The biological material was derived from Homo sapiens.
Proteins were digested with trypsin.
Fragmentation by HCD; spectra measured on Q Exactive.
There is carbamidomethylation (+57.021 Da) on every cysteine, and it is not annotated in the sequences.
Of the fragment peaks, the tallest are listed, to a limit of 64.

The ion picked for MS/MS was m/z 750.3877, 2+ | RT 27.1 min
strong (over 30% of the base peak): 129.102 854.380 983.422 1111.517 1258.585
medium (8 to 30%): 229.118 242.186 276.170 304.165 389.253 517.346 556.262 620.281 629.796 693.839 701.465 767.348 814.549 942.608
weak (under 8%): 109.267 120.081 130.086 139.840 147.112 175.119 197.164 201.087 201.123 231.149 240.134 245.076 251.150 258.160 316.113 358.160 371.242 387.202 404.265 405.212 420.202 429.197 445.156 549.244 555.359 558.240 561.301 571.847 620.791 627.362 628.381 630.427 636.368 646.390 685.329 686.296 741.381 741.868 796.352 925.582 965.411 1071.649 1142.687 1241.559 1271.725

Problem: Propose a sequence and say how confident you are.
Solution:
1) IKFKESFAEMNR	0.99

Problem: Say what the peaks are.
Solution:
175.119: y1
420.202: y3
549.244: y4
620.281: y5
767.348: y6
854.380: y7
983.422: y8
1111.517: y9
556.262: y9^2
1258.585: y10
629.796: y10^2
693.839: y11^2
242.186: b2
389.253: b3
517.346: b4
646.390: b5
965.411: y8-H2O
1241.559: y10-NH3
620.791: y10-H2O^2
685.329: y11-NH3^2
371.242: b3-H2O
628.381: b5-H2O
741.381: p-H2O^2
741.868: p-NH3^2
201.087: internal AE
276.170: internal KF
387.202: internal FKE-H2O
404.265: internal KFK
405.212: internal FKE
120.081: immonium F
Probable second peptide in the scan: LDEAEQLALKGGKK (2+, m/z 750.42): y1 147.112, b2 229.118, b3 358.160, b4 429.197, b5 558.240, y6 630.427, b6 686.296, y7 701.465, y8 814.549, y9 942.608, y10 1071.649, y11 1142.687, y12 1271.725